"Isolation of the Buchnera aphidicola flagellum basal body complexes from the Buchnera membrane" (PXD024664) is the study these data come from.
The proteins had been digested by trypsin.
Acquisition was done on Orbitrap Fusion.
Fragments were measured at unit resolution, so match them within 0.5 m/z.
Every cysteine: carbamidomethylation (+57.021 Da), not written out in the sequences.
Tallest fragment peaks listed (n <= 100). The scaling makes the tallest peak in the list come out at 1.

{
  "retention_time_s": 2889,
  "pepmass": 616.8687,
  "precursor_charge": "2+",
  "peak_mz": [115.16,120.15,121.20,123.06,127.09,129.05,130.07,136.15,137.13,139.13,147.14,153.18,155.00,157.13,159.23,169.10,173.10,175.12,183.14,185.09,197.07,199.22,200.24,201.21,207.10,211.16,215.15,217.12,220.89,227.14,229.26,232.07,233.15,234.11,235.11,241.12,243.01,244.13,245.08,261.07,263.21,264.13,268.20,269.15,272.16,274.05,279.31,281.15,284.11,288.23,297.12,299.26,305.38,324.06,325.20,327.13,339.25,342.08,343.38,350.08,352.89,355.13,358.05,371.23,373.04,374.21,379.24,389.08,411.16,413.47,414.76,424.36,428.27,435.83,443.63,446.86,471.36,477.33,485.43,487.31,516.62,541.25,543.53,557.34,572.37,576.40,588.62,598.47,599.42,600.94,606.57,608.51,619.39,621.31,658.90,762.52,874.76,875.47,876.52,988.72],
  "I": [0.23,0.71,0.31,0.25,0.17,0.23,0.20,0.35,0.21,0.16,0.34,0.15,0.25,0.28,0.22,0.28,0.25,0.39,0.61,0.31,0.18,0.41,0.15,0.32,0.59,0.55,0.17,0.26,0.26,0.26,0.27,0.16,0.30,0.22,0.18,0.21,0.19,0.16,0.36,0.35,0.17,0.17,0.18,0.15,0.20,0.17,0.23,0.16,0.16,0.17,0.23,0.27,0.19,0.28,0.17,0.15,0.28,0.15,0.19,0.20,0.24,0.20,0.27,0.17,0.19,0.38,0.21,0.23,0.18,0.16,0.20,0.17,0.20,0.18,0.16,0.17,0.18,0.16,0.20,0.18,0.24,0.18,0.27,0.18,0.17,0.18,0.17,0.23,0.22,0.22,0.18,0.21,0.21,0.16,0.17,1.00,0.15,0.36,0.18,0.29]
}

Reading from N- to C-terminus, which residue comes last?
Residue: lysine (K).

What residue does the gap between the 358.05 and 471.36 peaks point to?
Here the gap is 113.31, a match for leucine or isoleucine (L/I) with its residue mass of 113.08.

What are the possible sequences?
FPILPYLIEK, high

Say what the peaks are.
762.52 is y6; 875.47 is y7; 245.08 is b2; 136.15 is imm(Y); 147.14 is y1; 988.72 is y8; 358.05 is b3; 217.12 is a2; 227.14 is b2-H2O; 389.08 is y3; 471.36 is b4; 876.52 is y7 isotope

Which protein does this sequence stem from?
Chaperone protein HscA (hscA, P57660), residues 92 to 101.

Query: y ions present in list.
y1, y3, y6, y7 and y8.

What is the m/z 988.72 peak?
The ion y8 gives the peak at m/z 988.72; it corresponds to the last 8 residues (ILPYLIEK), charge 1+.

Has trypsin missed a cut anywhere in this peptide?
None.